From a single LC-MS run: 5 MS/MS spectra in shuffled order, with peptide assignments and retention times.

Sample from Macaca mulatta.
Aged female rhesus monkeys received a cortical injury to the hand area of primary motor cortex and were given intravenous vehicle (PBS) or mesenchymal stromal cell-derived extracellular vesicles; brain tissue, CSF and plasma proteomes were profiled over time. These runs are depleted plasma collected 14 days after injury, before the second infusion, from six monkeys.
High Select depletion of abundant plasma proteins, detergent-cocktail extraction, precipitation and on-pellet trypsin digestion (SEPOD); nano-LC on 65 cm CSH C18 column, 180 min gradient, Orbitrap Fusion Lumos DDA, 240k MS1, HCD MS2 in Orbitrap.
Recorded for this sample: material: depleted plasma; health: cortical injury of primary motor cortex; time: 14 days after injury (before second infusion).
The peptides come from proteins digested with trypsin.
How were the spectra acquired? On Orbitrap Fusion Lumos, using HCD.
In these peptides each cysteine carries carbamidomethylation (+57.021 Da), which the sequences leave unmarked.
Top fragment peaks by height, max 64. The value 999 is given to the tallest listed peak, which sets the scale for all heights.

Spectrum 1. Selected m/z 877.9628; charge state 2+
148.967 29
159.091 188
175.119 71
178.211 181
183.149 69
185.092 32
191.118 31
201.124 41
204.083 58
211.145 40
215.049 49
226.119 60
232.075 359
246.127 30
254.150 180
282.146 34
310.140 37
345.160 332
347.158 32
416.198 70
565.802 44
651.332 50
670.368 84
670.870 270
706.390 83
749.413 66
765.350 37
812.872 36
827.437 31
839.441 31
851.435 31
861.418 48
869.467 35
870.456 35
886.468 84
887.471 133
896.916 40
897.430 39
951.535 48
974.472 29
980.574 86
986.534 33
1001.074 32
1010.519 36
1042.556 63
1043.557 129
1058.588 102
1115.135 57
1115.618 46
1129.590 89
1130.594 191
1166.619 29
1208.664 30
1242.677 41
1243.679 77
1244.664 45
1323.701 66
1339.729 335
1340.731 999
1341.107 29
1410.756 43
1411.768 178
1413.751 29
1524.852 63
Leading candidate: ACLAPLSGVHFQLWR
Certainty: confident
Next best: -
Annotation:
159.091 imm W
175.119 y1
204.083 a2
232.075 b2
345.160 b3
416.198 b4
670.368 y11²⁺
749.413 y5
886.468 y6
1042.556 y8
1129.590 y9
1242.677 y10
1339.729 y11
1410.756 y12
RT (min): 140.2

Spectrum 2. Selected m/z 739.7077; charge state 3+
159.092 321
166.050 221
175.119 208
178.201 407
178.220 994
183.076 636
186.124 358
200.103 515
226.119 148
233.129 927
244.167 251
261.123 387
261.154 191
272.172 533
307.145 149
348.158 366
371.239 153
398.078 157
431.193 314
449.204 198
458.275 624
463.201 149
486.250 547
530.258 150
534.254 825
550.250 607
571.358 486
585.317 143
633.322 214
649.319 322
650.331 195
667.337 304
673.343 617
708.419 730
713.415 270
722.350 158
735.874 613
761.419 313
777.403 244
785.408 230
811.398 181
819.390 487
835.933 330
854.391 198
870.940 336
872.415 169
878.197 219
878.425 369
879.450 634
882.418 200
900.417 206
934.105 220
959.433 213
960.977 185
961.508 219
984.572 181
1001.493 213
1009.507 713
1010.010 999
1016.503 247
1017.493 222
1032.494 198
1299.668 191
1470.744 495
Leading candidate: AQPYSTVGNSNNYLHLSVPR
Certainty: confident
Next best: -
Annotation:
175.119 y1
183.076 b2-NH3
186.124 y3²⁺
200.103 b2
272.172 y2
348.158 int(PYS)
371.239 y3
449.204 int(PYST)
458.275 y4
571.358 y5
673.343 y18³⁺
708.419 y6
735.874 y13²⁺
785.408 y14²⁺
835.933 y15²⁺
870.940 y16-NH3²⁺
879.450 y16²⁺
900.417 b9-H2O
960.977 y17²⁺
984.572 y8
1009.507 y18²⁺
1010.010 y18²⁺ 13C
1299.668 y11
1470.744 y13
RT (min): 79.3

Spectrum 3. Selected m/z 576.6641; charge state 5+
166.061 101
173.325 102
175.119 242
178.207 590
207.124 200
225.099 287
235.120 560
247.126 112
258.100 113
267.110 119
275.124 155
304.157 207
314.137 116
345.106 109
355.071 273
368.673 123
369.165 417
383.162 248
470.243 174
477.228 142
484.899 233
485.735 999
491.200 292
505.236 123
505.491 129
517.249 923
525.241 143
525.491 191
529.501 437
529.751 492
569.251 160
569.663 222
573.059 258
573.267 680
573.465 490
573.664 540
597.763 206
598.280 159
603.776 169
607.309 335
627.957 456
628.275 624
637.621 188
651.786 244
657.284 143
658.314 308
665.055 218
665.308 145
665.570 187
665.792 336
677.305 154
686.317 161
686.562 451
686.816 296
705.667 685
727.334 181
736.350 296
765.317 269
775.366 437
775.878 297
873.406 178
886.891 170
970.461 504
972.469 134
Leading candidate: HSHEHHPHGHHPHAHHPHEHGTHR
Certainty: confident
Next best: -
Annotation:
175.119 y1
207.124 int(HP-CO)
225.099 b2
235.120 int(HP)
267.110 int(HE)
275.124 int(HH)
304.157 y5²⁺
368.673 y6²⁺
383.162 b6²⁺
470.243 y4
477.228 y8-NH3²⁺
484.899 y12³⁺
485.735 y8²⁺
491.200 b4
517.249 y13³⁺
573.059 p-H2O⁵⁺
573.267 p-NH3⁵⁺
573.465 p-NH3⁵⁺ 13C
573.664 p-NH3⁵⁺ 13C2
607.309 y5
658.314 y11²⁺
665.792 b11²⁺
705.667 y18³⁺
736.350 y6
765.317 b6
775.366 y13²⁺
873.406 y7
886.891 b15²⁺
970.461 y8
RT (min): 18.4

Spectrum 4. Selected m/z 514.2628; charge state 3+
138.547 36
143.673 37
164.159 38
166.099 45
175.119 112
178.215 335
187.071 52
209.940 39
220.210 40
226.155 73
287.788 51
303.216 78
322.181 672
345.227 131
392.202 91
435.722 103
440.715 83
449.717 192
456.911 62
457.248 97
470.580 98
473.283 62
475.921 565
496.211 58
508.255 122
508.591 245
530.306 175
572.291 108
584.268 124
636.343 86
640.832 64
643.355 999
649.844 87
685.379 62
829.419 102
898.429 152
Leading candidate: DGPKGEKGEP[+15.9949]GQGLR
Certainty: probable
Next best: -
Annotation:
175.119 y1
187.071 int(GE)
226.155 int(PK)
322.181 y6²⁺
345.227 y3
440.715 b9-H2O²⁺
449.717 b9²⁺
456.911 y13³⁺
457.248 y13³⁺ 13C
473.283 y4
475.921 y14³⁺
508.255 p-H2O³⁺
508.591 p-NH3³⁺
530.306 y5
572.291 y11²⁺
584.268 b6
636.343 y12²⁺
643.355 y6
829.419 y8
898.429 b9
RT (min): 21.7

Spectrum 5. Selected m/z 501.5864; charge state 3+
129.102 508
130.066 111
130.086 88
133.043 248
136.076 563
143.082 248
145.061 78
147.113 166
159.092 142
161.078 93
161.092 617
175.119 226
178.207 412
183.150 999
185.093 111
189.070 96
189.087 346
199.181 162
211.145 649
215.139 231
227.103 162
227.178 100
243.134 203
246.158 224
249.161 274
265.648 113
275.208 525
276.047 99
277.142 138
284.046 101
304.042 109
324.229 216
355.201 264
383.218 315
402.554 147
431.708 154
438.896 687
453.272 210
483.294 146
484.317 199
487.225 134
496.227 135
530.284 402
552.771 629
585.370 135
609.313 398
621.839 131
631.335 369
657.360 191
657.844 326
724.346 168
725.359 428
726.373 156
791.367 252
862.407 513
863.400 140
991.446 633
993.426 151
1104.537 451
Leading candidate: TSPLLEACTFHRA
Certainty: confident
Next best: -
Annotation:
133.043 imm C(cam)
161.092 a2
189.087 b2
246.158 y2
265.648 y4²⁺
324.229 int(PLL)
383.218 y3
431.708 y7²⁺
438.896 y11³⁺
453.272 int(PLLE)
487.225 y8-H2O²⁺
496.227 y8²⁺
530.284 y4
552.771 y9²⁺
609.313 y10²⁺
631.335 y5
657.844 y11²⁺
791.367 y6
862.407 y7
991.446 y8
1104.537 y9
RT (min): 58.1